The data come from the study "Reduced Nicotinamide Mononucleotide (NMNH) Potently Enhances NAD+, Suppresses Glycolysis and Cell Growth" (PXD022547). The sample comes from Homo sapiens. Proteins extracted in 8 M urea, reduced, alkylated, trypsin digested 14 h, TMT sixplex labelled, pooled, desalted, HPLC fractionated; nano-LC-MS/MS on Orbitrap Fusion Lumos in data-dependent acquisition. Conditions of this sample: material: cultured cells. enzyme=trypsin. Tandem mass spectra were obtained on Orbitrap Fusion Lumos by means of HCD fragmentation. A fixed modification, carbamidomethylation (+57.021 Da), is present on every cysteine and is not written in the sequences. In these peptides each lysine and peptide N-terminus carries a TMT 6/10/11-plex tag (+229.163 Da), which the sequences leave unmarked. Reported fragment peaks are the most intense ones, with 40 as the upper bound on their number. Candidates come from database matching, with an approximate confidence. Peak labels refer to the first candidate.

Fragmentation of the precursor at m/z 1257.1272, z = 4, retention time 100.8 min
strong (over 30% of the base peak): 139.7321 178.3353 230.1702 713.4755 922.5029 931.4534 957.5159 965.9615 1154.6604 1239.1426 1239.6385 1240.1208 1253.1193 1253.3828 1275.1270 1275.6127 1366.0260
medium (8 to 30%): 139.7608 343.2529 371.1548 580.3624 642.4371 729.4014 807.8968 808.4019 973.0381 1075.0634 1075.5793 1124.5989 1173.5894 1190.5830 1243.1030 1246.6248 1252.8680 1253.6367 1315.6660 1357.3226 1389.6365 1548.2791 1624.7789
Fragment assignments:
m/z 580.3624: y3 +FGK
m/z 957.5159: y6 +FTE
m/z 807.8968: y12++
m/z 965.9615: y15++ +AMN
m/z 1275.1270: y21++
m/z 1389.6365: y23++ +NN[+0.9840]
m/z 343.2529: b1 +L
m/z 729.4014: b4 +QEE
m/z 931.4534: b6 +SD
m/z 1173.5894: b8 +LE
m/z 922.5029: b12++
m/z 973.0381: b13++ +T
m/z 1075.0634: b15++ +FG
m/z 1124.5989: b16++ +V
m/z 1239.1426: b18++ +NN[+0.9840]
m/z 1548.2791: b24++
m/z 1315.6660: b20-NH3++
m/z 1252.8680: precursor-NH3++++
m/z 230.1702: tag ion
m/z 808.4019: y12++ 13C
m/z 1239.6385: b18++ 13C
m/z 1253.1193: precursor-NH3++++ 13C
ID: LQEESDLELAKETFGVNN[+0.9840]AVYGIDAMNPSSRDDFTEFGK
Confidence: 0.70
Alternatives: LQEESDLELAKETFGVN[+0.9840]NAVYGIDAMNPSSRDDFTEFGK (0.20)
Localization is not certain.
Protein: Eukaryotic translation initiation factor 3 subunit J (EIF3J, O75822) | Location: 123-161 | Observed mass: 5024.480 Da